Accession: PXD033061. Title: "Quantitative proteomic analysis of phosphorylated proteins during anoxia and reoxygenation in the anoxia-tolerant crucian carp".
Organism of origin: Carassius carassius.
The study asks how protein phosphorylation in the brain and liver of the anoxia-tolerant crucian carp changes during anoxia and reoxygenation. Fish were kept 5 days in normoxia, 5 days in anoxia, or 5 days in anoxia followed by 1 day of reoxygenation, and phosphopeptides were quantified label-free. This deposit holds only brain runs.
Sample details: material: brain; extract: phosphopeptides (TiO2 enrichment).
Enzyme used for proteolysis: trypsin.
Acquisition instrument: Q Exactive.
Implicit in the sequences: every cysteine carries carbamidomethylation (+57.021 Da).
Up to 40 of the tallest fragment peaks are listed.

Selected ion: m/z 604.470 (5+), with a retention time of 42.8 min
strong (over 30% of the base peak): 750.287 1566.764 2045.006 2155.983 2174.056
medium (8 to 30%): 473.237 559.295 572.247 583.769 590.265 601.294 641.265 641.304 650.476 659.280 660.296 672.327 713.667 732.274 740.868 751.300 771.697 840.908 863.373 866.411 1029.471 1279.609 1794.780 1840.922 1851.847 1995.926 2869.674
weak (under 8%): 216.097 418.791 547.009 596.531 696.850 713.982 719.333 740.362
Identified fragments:
y4	473.24
y6	601.29
y7	672.33
y9	866.41
y10	1029.47
y11++	583.77
y12	1279.61
y13++	696.85
y14++	740.36
y15	1566.76
y16++	840.91
y18	1851.85
y20	1995.93
y21	2155.98
y21+++	719.33
b5	590.27
b6	750.29
b7	863.37
b5-H2O	572.25
b6-H2O	732.27
Proposed sequence: HTSYTCICGSGNNSSILHYGHAGAPNDK - very high, 99%
Modified residues: only the fixed ones
Molecular formula: C125H188N40O44S2
Monoisotopic mass: 3017.3145 Da
Intensity explained: 52%
Bond coverage: 16 of 27
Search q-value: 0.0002
Protein match: Xaa-Pro dipeptidase (LOC113118101, A0A6P6RBH2)
Observed mass: 3017.314 Da
Residues the ladder does not order: H1-T5, G9-S10, G11-N12, G20-H21, G23-A24, P25-K28